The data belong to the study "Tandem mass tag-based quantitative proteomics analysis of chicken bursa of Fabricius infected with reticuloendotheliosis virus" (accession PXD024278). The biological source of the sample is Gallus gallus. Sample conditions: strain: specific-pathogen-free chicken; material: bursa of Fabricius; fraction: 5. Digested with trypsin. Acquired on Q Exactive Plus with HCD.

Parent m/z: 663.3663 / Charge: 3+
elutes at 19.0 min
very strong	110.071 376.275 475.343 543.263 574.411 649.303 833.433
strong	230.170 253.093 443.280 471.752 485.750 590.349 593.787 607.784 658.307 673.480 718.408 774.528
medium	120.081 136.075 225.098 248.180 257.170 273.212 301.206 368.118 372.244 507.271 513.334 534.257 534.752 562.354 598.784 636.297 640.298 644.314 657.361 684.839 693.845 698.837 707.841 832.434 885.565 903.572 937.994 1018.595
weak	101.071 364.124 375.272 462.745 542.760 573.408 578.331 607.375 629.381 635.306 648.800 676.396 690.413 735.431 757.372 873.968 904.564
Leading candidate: [TMT6plex]-AAAFQDHDETVVVK[TMT6plex] (confidence 0.99)
PTMs: a TMT 6/10/11-plex tag on the N-terminus and a TMT 6/10/11-plex tag on K14
Molecular formula: C83[13C]8H144N20[15N]2O27
Theoretical neutral mass: 1987.0780 Da
Precursor error: -0.5 ppm
From protein: Talin-1 (TLN1, P54939)
Species: Gallus gallus
Neutral mass: 1987.077 Da
Order taken from the database: none
Assigned peaks: Imm-Q at 101.071 | Imm-H at 110.071 | Imm-F at 120.081 | internal-DH-28 at 225.098 | whole tag at 230.170 | internal-DH at 253.093 | a1 at 273.212 | b1 at 301.206 | internal-DHD at 368.118 | b2 at 372.244 | y1 at 376.275 | b3 at 443.280 | y2 at 475.343 | b7^2 at 485.750 | b8-18^2 at 534.257 | b8-17^2 at 534.752 | b8^2 at 543.263 | a4 at 562.354 | y3 at 574.411 | y8^2 at 578.331 | b4 at 590.349 | b9-18^2 at 598.784 | b9^2 at 607.784 | b10-18^2 at 649.303 | p-18^3 at 657.361 | b10^2 at 658.307 | y4 at 673.480 | a5 at 690.413 | b11-18^2 at 698.837 | b11^2 at 707.841 | b5 at 718.408 | b12^2 at 757.372 | y5 at 774.528 | b6 at 833.433 | y6-18 at 885.565 | y6 at 903.572 | y7 at 1018.595